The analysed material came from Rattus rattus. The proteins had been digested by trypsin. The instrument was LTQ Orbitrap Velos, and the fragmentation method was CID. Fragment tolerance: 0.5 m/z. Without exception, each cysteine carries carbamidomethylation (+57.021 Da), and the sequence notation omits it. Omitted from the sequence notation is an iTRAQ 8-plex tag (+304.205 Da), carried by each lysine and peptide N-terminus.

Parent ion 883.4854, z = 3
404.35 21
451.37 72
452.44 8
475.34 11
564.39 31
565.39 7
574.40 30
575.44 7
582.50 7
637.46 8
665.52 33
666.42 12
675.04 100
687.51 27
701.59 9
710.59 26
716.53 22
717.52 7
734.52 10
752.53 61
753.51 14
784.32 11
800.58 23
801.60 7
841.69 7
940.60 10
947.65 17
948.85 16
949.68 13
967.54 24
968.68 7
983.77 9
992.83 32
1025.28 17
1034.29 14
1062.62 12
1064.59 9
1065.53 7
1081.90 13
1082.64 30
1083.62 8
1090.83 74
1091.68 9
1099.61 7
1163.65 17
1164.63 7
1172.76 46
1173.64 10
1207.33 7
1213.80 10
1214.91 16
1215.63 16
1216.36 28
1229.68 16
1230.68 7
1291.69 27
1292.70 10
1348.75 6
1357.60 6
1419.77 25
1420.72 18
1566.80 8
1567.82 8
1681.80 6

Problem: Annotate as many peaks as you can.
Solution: 404.35 is b1, 451.37 is y1, 452.44 is y1 13C, 475.34 is b2, 564.39 is y2, 565.39 is y2 13C, 574.40 is b3, 575.44 is b3 13C, 582.50 is b8^2+, 637.46 is b9-H2O^2+, 665.52 is y3, 666.42 is y3 13C, 675.04 is b10^2+, 687.51 is b4, 701.59 is b11-H2O^2+, 710.59 is b11^2+, 734.52 is y4-H2O or y11-H2O^2+, 752.53 is y4, 753.51 is y4 13C, 784.32 is b12^2+, 800.58 is b5, 801.60 is b5 13C, 841.69 is b13^2+, 947.65 is b6, 967.54 is y6, 968.68 is y6 13C, 983.77 is b16-H2O^2+, 992.83 is b16^2+, 1034.29 is b17-H2O^2+, 1062.62 is b7, 1064.59 is y7-H2O, 1065.53 is y7-H2O 13C, 1082.64 is y7, 1083.62 is y7 13C, 1090.83 is b18-H2O^2+, 1099.61 is b18^2+, 1163.65 is b8, 1164.63 is b8 13C, 1229.68 is y8, 1230.68 is y8 13C, 1291.69 is b9, 1292.70 is b9 13C, 1348.75 is b10, 1419.77 is b11, 1420.72 is b11 13C, 1566.80 is b12, 1567.82 is b12 13C, 1681.80 is b13

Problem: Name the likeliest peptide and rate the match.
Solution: VAVLLM(+15.99)DTQGAFDSQSTIK, near certain, 99%

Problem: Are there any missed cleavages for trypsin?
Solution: It has none.